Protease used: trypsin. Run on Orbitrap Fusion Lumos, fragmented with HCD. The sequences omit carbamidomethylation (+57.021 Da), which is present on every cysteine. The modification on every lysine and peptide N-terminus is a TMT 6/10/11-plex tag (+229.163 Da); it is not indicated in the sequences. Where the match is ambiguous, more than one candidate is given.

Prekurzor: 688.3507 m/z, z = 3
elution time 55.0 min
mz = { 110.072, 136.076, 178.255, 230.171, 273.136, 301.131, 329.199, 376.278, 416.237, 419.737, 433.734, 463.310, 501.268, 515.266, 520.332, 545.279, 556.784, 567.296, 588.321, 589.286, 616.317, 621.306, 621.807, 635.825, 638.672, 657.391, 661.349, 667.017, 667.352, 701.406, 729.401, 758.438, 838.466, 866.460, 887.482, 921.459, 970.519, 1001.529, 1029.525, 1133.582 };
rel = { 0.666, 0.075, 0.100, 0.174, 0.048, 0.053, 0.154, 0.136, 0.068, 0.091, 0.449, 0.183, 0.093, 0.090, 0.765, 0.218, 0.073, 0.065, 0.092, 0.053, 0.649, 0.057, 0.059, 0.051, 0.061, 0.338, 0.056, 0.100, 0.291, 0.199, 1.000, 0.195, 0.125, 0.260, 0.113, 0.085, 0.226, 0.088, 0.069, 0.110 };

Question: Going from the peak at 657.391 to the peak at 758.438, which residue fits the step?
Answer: The separation is 101.047, consistent with threonine (T) at residue mass 101.048.

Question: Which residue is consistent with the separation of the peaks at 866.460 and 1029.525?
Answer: Measured gap 163.065 versus residue mass 163.063: a match to tyrosine (Y).

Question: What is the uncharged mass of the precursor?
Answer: Result 2062.030 Da; calc: (m/z − 1.00728) × 3.

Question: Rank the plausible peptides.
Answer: GEEALHYM(ox)ETHGSK, 0.99

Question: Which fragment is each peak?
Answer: 110.072 (imm H); 136.076 (imm Y); 230.171 (whole tag); 273.136 (HY-CO internal); 301.131 (HY internal); 329.199 (y(4)++); 376.278 (y(1)); 416.237 (b(2)); 433.734 (b(6)++); 463.310 (y(2)); 515.266 (b(7)++); 520.332 (y(3)); 545.279 (b(3)); 588.321 (a(4)); 616.317 (b(4)); 657.391 (y(4)); 667.017 (precursor-CH4SO+++); 701.406 (a(5)); 729.401 (b(5)); 758.438 (y(5)); 838.466 (a(6)); 866.460 (b(6)); 887.482 (y(6)); 970.519 (y(7)-CH4SO); 1001.529 (a(7)); 1029.525 (b(7)); 1133.582 (y(8)-CH4SO)

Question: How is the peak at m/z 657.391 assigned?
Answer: The ion observed at m/z 657.391 is y(4). It represents the last 4 residues (HGSK), charge 1+.

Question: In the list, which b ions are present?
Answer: b2, b3, b4, b5, b6 and b7.

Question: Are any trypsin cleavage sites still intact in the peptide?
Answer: No site was missed.

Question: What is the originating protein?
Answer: CoA-substrate-specific enzyme activase (Dhaf_2933, B8FYN3), residues 842 to 855.